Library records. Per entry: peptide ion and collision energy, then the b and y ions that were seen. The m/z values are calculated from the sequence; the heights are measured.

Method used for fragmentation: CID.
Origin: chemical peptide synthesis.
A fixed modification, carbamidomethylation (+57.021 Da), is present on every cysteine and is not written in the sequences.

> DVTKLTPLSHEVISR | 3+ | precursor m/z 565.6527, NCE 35
175.119	35 "y1"
188.121	12 "y3(2+)"
215.103	129 "b2"
262.151	59 "y2"
316.150	82 "b3"
370.706	447 "y6(2+)"
375.235	235 "y3"
378.219	35 "b7(2+)"
414.222	259 "y7(2+)"
444.245	129 "b4"
470.764	71 "y8(2+)"
474.303	777 "y4"
478.277	12 "b9(2+)"
519.291	1000 "y9(2+)"
546.806	176 "b10(2+)"
557.329	94 "b5"
569.814	176 "y10(2+)"
603.346	1000 "y5"
611.327	365 "b11(2+)"
626.356	694 "y11(2+)"
658.377	188 "b6"
660.862	176 "b12(2+)"
690.404	400 "y12(2+)"
717.404	71 "b13(2+)"
740.405	976 "y6"
755.430	12 "b7"
760.920	24 "b14(2+)"
827.437	341 "y7"
868.514	129 "b8"
940.521	71 "y8"
955.546	176 "b9"
1037.574	212 "y9"
1138.621	35 "y10"
1251.706	24 "y11"

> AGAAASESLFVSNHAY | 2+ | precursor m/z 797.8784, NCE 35
271.140	30 "b4"
342.177	70 "b5"
390.177	60 "y3"
429.209	30 "b6"
504.220	130 "y4"
519.256	20 "y9(2+)"
558.252	70 "b7"
583.777	30 "y10(2+)"
591.252	1000 "y5"
627.293	80 "y11(2+)"
645.284	70 "b8"
662.812	80 "y12(2+)"
671.823	320 "b14(2+)"
690.321	490 "y6"
698.331	380 "y13(2+)"
707.341	710 "b15(2+)"
733.849	120 "y14(2+)"
758.368	180 "b9"
762.360	60 "y15(2+)"
837.389	610 "y7"
905.436	220 "b10"
950.473	260 "y8"
1004.505	510 "b11"
1037.505	360 "y9"
1091.537	90 "b12"
1166.548	160 "y10"
1205.580	20 "b13"
1253.580	340 "y11"
1324.617	90 "y12"
1342.639	10 "b14"
1395.654	20 "y13"

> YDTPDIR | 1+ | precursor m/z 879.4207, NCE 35
288.203	270 "y2"
403.230	40 "y3"
500.283	20 "y4"
601.330	1000 "y5"

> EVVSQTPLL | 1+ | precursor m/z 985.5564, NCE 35
328.187	10 "b3"
342.239	140 "y3"
415.219	20 "b4"
443.286	200 "y4"
543.277	50 "b5"
571.345	70 "y5"
644.325	1000 "b6"
658.377	130 "y6"
741.378	10 "b7"
757.445	130 "y7"
854.462	260 "b8"
856.514	20 "y8"